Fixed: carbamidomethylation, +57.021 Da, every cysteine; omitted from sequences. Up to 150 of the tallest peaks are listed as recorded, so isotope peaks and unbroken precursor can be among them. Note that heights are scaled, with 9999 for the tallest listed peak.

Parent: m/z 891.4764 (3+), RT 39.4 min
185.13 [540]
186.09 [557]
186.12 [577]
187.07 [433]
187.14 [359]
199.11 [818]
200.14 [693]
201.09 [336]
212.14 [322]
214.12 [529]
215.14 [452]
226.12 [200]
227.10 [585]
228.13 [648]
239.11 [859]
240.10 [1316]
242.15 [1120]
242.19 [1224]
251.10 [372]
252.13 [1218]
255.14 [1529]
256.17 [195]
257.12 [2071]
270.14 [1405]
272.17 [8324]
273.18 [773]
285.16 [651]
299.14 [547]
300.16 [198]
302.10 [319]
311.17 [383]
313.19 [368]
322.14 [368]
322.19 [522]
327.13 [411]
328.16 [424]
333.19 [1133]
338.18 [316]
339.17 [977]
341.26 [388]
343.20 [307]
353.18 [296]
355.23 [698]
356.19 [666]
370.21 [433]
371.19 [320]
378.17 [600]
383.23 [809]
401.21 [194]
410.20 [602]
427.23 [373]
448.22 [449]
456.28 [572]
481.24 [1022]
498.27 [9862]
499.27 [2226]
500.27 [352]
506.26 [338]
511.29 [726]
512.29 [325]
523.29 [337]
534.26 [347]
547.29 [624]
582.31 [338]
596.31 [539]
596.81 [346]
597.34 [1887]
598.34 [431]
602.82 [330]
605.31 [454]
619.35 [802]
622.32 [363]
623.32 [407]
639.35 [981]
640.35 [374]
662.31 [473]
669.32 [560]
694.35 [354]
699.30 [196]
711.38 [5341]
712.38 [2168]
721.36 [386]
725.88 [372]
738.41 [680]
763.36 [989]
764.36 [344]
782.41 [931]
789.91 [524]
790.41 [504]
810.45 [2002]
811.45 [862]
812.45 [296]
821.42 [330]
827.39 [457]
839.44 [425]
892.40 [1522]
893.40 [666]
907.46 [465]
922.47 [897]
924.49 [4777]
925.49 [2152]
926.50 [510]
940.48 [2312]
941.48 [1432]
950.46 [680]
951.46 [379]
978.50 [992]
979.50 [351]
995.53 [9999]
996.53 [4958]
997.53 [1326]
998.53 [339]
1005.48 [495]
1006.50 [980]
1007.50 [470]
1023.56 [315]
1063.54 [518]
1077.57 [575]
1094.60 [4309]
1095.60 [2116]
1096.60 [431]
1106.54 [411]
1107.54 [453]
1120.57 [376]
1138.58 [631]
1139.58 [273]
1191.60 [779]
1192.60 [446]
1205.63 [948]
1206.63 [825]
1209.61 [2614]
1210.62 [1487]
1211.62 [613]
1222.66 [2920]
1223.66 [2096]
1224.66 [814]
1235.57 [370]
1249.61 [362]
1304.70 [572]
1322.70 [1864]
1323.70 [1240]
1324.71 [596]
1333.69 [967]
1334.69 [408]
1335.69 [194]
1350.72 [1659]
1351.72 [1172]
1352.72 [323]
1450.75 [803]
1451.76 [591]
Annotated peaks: 272.17 is y2 +PR; 401.21 is y3 +E; 498.27 is y4 +P; 597.34 is y5 +V; 711.38 is y6 +N; 356.19 is y6^2+; 810.45 is y7 +V; 924.49 is y8 +N; 995.53 is y9 +A; 1094.60 is y10 +V; 1222.66 is y11 +Q; 1350.72 is y12 +Q; 242.19 is b2 +LK; 341.26 is b3 +V; 456.28 is b4 +D; 619.35 is b5 +Y; 782.41 is b6 +Y; 839.44 is b7 +G; 940.48 is b8 +T; 1138.58 is b10 +PT; 1209.61 is b11 +A; 605.31 is b11^2+; 1322.70 is b12 +I; 1450.75 is b13 +Q; 725.88 is b13^2+; 789.91 is b14^2+ +Q; 255.14 is y2-NH3; 481.24 is y4-NH3; 694.35 is y6-NH3; 907.46 is y8-NH3; 978.50 is y9-NH3; 1077.57 is y10-NH3; 1205.63 is y11-NH3; 602.82 is y11-H2O^2+; 1333.69 is y12-NH3; 821.42 is b7-H2O; 922.47 is b8-H2O; 1120.57 is b10-H2O; 1191.60 is b11-H2O; 596.31 is b11-H2O^2+; 185.13 is int. AI; 186.09 is int. AN; 186.12 is int. NV-CO; 199.11 is int. TP; 200.14 is int. QV-CO; 214.12 is int. NV; 227.10 is int. PE; 228.13 is int. QV; 242.15 is int. IQ; 252.13 is int. PTA-H2O; 257.12 is int. QQ; 270.14 is int. PTA; 285.16 is int. VAN; 299.14 is int. YY-CO; 300.16 is int. TPT; 311.17 is int. NVP; 313.19 is int. AIQ; 322.14 is int. YGT; 327.13 is int. YY; 328.16 is int. NVN; 343.20 is int. KVD; 370.21 is int. IQQ; 371.19 is int. TPTA; 378.17 is int. VDY; 383.23 is int. PTAI; 427.23 is int. QQVA; 506.26 is int. KVDY; 511.29 is int. PTAIQ; 639.35 is int. PTAIQQ; 273.18 is y2 M+1; 499.27 is y4 M+1; 500.27 is y4 M+2; 512.29 is int. PTAIQ M+1; 596.81 is b11-H2O^2+ M+1; 598.34 is y5 M+1; 640.35 is int. PTAIQQ M+1; 712.38 is y6 M+1; 790.41 is b14^2+ M+1; 811.45 is y7 M+1; 812.45 is y7 M+2; 925.49 is y8 M+1; 926.50 is y8 M+2; 941.48 is b8 M+1; 979.50 is y9-NH3 M+1; 996.53 is y9 M+1; 997.53 is y9 M+2; 998.53 is y9 M+3; 1095.60 is y10 M+1; 1096.60 is y10 M+2; 1139.58 is b10 M+1; 1192.60 is b11-H2O M+1; 1206.63 is y11-NH3 M+1; 1210.62 is b11 M+1; 1211.62 is b11 M+2; 1223.66 is y11 M+1; 1224.66 is y11 M+2; 1323.70 is b12 M+1; 1324.71 is b12 M+2; 1334.69 is y12-NH3 M+1; 1335.69 is y12-NH3 M+2; 1351.72 is y12 M+1; 1352.72 is y12 M+2; 1451.76 is b13 M+1
Candidate: LKVDYYGTPTAIQQVANVNVPEPR
Assignment confidence: very strong
Chemical formula: C120H190N32O37
Calculated monoisotopic mass: 2671.3970 Da
Precursor error: +3.9 ppm
Intensity explained: 84%
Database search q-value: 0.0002
From protein: Ribosome-recycling factor (frr, C7GFX6)
Location: 39-62
Taxon: Roseburia intestinalis
Likely also present: KSTNTAFAELADGEETIETDVDTGR, 3+, precursor 890.75. Ions: 333.19 is y3; 448.22 is y4; 547.29 is y5; 662.31 is y6; 763.36 is y7; 892.40 is y8; 950.46 is b9; 1005.48 is y9; 1063.54 is b10; 1106.54 is y10; 1235.57 is y11; 1249.61 is b12

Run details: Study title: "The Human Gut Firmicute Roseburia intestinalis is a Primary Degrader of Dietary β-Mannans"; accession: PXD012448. Species of origin: Roseburia intestinalis L1-82. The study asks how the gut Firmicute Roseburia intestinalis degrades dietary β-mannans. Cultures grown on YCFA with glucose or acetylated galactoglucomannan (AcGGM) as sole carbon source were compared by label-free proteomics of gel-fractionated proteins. The sample: strain: L1-82; genome: PRJNA30005; medium: YCFA with 0.5% acetylated galactoglucomannan; time: mid-exponential phase. For digestion, trypsin was used. The peptide ions were fragmented by HCD; the mass spectrometer was Q Exactive.